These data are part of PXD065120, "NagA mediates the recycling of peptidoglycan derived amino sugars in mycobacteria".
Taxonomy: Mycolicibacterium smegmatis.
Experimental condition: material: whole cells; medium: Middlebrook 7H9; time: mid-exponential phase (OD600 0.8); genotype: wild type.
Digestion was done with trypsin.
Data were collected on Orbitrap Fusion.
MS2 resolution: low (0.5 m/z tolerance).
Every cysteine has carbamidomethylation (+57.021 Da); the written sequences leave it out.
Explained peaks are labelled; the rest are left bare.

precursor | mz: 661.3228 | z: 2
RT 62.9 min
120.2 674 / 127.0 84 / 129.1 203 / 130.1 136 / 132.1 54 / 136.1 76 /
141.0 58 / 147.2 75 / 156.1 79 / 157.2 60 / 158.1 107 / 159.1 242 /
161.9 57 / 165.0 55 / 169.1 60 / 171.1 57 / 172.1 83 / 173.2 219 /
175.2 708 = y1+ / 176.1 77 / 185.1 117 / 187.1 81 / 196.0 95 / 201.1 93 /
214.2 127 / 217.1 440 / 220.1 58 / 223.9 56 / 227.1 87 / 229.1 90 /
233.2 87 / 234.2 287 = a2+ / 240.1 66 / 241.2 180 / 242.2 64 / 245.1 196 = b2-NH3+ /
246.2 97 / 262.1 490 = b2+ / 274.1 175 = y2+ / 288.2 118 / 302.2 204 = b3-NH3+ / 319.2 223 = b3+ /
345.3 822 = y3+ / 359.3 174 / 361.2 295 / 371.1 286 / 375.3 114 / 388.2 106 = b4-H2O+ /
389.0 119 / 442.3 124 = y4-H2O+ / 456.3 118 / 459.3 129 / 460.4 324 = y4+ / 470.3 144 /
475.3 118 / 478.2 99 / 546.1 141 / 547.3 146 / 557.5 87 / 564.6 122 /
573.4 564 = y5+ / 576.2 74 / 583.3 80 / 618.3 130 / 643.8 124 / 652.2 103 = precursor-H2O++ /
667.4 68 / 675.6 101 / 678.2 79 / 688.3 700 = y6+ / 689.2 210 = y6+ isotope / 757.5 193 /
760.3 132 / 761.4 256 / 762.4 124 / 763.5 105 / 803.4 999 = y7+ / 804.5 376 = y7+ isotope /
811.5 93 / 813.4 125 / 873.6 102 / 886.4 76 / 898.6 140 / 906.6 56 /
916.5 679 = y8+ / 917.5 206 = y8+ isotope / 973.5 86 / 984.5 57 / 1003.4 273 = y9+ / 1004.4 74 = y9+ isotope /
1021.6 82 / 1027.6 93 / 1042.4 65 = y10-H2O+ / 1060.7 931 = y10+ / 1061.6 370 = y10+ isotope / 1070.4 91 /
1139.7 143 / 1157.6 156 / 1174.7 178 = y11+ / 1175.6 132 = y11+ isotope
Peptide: FNGSLDDLDAVR
Estimated probability: 99%
PTMs: none; Mass error: +0.0 ppm; Explained intensity: 51%; Bonds covered: 11 of 11; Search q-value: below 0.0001; Neutral mass: 1320.631 Da; Order not shown by the fragments: none